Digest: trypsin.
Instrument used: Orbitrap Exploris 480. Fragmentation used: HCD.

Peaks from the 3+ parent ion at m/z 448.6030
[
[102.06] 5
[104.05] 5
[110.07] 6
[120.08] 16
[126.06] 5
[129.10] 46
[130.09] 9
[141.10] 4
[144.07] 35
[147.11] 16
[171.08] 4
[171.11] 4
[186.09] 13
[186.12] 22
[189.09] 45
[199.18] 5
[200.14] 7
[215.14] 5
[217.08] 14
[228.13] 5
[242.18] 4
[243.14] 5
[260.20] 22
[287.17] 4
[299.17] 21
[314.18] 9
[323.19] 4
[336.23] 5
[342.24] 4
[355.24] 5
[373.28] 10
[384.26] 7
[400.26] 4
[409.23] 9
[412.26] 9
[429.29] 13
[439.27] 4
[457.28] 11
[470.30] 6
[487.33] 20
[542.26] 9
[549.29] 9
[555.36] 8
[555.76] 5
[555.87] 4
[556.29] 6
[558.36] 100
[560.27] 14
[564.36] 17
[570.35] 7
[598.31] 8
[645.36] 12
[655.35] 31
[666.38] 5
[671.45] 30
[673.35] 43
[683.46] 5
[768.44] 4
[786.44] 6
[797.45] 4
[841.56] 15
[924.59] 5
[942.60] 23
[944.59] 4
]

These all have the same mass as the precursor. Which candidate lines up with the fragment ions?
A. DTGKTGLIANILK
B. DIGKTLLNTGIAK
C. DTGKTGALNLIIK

Candidate A. Compare the matched b and y ions: 14 for A, 1 for B and 8 for C.

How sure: secure
Annotated peaks:
ion	m/z
y1	147.11
y2	260.20
y3	373.28
y4	487.33
y5	558.36
y6	671.45
y6 2+	336.23
y8	841.56
y9	942.60
y11 2+	564.36
b2	217.08
b6	560.27
b7	673.35
b8	786.44
y1-H2O	129.10
y1-NH3	130.09
y4-NH3	470.30
y7-NH3 2+	384.26
y9-H2O	924.59
y11-H2O 2+	555.36
b6-H2O	542.26
b7-H2O	655.35
b8-H2O	768.44
a2	189.09
a7	645.36
internal GL	171.11
internal AN	186.09
internal GK	186.12
internal NI-CO	200.14
internal NI	228.13
internal TGK	287.17
internal IAN	299.17
internal GLIA	355.24
internal KTGL	400.26
internal LIAN	412.26